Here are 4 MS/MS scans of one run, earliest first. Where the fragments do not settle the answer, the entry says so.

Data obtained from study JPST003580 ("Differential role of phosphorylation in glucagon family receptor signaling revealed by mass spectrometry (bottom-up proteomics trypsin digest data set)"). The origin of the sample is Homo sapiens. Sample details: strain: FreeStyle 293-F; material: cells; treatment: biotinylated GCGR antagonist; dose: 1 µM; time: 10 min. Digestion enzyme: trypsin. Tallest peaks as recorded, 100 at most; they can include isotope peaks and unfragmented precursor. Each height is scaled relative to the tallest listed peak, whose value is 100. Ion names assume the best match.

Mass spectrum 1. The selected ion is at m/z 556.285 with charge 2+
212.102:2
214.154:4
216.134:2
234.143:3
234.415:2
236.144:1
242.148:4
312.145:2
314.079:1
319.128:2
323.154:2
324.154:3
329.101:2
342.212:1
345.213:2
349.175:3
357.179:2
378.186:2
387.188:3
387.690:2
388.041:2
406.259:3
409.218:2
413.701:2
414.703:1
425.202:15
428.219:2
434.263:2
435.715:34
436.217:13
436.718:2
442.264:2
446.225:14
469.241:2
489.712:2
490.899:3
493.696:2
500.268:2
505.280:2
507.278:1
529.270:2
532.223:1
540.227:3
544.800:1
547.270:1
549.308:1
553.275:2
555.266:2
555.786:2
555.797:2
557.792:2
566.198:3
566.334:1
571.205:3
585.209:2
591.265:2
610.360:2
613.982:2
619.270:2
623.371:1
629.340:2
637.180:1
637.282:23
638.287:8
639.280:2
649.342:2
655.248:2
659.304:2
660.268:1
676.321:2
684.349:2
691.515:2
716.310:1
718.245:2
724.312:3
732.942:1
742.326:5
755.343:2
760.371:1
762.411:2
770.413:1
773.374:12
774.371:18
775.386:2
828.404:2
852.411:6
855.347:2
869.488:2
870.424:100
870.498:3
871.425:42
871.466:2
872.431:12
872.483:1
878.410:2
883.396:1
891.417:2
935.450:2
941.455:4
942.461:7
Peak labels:
a2	214.154
y2-H2O	216.134
y2	234.143
b2	242.148
internal PPE	324.154
y3	349.175
y7-H2O++	378.186
y7++	387.188
y7++ isotope	387.690
internal PPET	425.202
y4-H2O	428.219
y8++	435.715
y8++ isotope	436.217
y8++ 2nd isotope	436.718
y4	446.225
y5-H2O	529.270
internal PETPD	540.227
y5	547.270
internal PPETPD	637.282
internal PPETPD isotope	638.287
y6	676.321
y7-H2O	755.343
y7	773.374
y8-H2O	852.411
y8	870.424
y8 isotope	871.425
y8 2nd isotope	872.431
b8	878.410
y9	941.455
Peptide: (+57.02)-IAPPETPDSK 85%
Neutral mass: 1110.555 Da
Order taken from the database: S9-K10

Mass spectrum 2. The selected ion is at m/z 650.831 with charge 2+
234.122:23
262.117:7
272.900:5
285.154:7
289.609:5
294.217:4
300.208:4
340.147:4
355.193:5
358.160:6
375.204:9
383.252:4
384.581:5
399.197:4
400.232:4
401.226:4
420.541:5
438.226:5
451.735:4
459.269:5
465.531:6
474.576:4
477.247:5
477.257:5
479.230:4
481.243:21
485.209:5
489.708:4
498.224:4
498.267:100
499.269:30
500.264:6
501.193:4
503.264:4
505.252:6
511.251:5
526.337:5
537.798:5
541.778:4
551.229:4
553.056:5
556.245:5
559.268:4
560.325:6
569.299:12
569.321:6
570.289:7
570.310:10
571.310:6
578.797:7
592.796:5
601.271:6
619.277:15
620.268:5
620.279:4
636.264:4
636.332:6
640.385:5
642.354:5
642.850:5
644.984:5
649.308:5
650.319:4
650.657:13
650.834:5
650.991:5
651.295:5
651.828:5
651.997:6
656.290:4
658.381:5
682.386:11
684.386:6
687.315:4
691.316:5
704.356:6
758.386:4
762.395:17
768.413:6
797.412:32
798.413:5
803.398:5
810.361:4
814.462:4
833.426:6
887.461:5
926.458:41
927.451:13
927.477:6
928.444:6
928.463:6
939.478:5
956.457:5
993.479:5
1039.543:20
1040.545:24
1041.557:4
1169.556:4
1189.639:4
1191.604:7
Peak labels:
a2	234.122
b2	262.117
y5++	285.154
internal LED	358.160
b3	375.204
y4-NH3	481.243
y4	498.267
y4 isotope	499.269
y5	569.299
b5-H2O	601.271
b5	619.277
b5 isotope	620.279
prec++	650.834
y6	682.386
y7	797.412
y7 isotope	798.413
b7	803.398
y8	926.458
y9	1039.543
y9 isotope	1040.545
y9 2nd isotope	1041.557
Peptide: (+57.02)-GFLEDLAPPER 70%
Neutral mass: 1299.647 Da

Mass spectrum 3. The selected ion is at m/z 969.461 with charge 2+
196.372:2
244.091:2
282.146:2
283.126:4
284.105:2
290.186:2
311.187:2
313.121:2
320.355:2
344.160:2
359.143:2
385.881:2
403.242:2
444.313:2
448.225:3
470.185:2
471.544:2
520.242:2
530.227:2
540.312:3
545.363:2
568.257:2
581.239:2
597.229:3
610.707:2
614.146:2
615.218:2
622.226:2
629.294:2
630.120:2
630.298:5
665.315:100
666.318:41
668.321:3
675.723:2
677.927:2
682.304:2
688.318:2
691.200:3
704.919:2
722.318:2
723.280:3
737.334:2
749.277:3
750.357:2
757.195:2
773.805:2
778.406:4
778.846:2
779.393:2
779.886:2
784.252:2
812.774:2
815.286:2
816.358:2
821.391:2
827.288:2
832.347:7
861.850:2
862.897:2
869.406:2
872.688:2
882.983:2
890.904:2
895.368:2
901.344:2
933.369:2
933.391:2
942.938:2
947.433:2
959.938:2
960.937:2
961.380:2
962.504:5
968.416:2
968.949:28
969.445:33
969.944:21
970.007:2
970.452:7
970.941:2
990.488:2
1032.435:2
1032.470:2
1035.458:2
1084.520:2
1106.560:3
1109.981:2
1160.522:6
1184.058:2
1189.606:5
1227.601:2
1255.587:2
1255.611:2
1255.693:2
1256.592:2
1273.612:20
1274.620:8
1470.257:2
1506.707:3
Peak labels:
b2	244.091
internal PPS	282.146
y2	283.126
y5	568.257
y6	665.315
y6 isotope	666.318
y7	778.406
b7	832.347
b8	933.391
prec-NH3++	960.937
b9	1032.470
y10	1106.560
b10	1160.522
b11-H2O	1255.587
b11-NH3	1256.592
b11	1273.612
b11 isotope	1274.620
Peptide: NENPVDYTVQIPPSTTY 99%
Neutral mass: 1936.907 Da
Order taken from the database: N1-E2, N3-Y7, P13-T15, T16-Y17

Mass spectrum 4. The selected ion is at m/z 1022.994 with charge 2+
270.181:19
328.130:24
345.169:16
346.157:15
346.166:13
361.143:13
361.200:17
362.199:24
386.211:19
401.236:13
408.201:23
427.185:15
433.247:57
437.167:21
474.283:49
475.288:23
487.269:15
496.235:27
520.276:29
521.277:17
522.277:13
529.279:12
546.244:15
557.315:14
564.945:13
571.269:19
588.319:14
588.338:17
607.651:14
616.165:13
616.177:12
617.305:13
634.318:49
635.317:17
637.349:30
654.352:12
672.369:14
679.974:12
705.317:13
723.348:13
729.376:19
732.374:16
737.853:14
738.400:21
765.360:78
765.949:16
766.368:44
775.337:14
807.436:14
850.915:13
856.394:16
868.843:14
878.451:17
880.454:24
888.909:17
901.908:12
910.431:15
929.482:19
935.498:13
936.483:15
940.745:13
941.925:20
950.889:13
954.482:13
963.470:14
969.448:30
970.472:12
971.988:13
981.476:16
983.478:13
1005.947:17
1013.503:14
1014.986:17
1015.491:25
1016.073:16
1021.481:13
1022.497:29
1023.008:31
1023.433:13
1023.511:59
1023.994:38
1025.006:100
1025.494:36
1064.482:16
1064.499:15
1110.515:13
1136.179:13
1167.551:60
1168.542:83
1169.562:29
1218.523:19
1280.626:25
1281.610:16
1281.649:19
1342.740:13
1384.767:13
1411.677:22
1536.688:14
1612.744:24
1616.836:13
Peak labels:
b2	270.181
y2	361.200
b3	433.247
y3	474.283
y3 isotope	475.288
b4	520.276
b4 isotope	521.277
b5-NH3	617.305
b5	634.318
b5 isotope	635.317
y4	637.349
y5	738.400
b6	765.360
b6 isotope	766.368
b7	878.451
y7-H2O	963.470
y7	981.476
b9	1064.499
y8	1110.515
y9	1167.551
y10	1280.626
y11	1411.677
y13	1612.744
Peptide: (+57.02)-VLYSNMLGEENTYLWR 75%
Neutral mass: 2043.973 Da